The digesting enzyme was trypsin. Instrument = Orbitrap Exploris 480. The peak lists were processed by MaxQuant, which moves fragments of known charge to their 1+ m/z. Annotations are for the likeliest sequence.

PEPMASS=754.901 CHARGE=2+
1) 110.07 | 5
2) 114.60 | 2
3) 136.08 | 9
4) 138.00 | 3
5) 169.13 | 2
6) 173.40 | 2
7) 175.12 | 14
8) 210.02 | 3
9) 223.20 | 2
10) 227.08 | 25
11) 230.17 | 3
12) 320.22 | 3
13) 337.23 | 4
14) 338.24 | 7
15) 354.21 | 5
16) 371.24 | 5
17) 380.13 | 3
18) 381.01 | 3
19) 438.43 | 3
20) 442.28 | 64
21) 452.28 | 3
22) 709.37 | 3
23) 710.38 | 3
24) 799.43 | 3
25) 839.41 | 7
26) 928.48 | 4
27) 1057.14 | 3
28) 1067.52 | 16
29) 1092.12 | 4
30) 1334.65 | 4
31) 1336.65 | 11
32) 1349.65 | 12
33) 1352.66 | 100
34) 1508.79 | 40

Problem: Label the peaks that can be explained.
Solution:
  175.12 y1
  371.24 y3
  442.28 y4
  799.43 y7
  928.48 y8
  452.28 b1
  839.41 b4
  1067.52 b6
  354.21 y3-NH3
  1508.79 precursor

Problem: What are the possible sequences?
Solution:
1. (+304.21)-FEEELDAPVR - very high, 99%